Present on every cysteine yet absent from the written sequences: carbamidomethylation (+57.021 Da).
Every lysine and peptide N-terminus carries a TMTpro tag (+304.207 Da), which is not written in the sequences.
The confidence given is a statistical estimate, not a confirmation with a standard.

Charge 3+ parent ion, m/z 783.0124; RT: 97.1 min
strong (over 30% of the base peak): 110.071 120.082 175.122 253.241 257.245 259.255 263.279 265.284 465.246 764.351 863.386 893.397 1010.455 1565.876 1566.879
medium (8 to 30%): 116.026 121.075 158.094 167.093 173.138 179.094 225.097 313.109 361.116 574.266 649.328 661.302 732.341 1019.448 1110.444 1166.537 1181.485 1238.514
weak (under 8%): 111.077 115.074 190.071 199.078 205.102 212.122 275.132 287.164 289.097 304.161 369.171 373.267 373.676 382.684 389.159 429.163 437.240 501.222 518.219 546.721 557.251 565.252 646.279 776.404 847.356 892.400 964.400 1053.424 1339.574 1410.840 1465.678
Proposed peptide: CPSDECGAGVFMASHFDR
How sure: near certain
Other contenders: none in contention
Modifications: only the fixed ones
Precursor mass error: +0.1 ppm
Share of listed intensity explained: 44%
Backbone bonds with an ion: 14 of 17
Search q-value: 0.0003
Measured neutral mass: 2346.015 Da
Order taken from the database: P2-S3, H15-D17
Fragment ions: 110.07: H immonium, 120.08: F immonium, 158.09: y1-NH3, 175.12: y1, 225.10: SH internal, 289.10: CGA internal, 429.16: PSDE internal, 465.25: b1, 557.25: y4-NH3, 574.27: y4, 649.33: b3, 661.30: y5, 732.34: y6, 764.35: b4, 863.39: y7, 893.40: b5, 1010.46: y8, 1053.42: b6, 1110.44: b7, 1166.54: y10, 1181.49: b8, 1238.51: b9

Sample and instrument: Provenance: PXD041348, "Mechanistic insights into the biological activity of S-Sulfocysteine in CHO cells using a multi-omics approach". The sample was sourced from Cricetulus griseus. Protease: trypsin. Analysis was carried out on timsTOF Pro.